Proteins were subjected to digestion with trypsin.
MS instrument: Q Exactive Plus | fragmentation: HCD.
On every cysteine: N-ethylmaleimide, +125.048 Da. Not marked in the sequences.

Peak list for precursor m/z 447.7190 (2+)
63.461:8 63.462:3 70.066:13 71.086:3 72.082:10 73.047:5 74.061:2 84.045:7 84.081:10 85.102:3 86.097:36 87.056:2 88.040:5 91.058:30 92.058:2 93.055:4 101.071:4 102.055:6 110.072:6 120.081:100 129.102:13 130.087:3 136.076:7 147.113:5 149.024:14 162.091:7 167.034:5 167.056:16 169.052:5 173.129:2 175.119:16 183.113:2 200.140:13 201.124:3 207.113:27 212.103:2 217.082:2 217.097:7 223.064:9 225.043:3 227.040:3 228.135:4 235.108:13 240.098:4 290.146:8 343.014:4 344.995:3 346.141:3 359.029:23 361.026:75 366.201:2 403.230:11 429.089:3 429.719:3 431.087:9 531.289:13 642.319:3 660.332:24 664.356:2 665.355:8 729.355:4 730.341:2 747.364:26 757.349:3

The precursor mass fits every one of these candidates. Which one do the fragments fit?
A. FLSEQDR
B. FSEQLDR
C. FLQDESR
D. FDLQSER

FSEQLDR, choice B.

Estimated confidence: 99%
Assigned peaks:
84.045	immonium E-H2O
86.097	immonium L/I
88.040	immonium D
101.071	immonium Q
102.055	immonium E
120.081	immonium F
175.119	y1
207.113	a2
217.082	SE internal
217.097	b2-H2O
235.108	b2
290.146	y2
346.141	b3-H2O
403.230	y3
531.289	y4
642.319	y5-H2O
660.332	y5
729.355	y6-H2O
730.341	y6-NH3
747.364	y6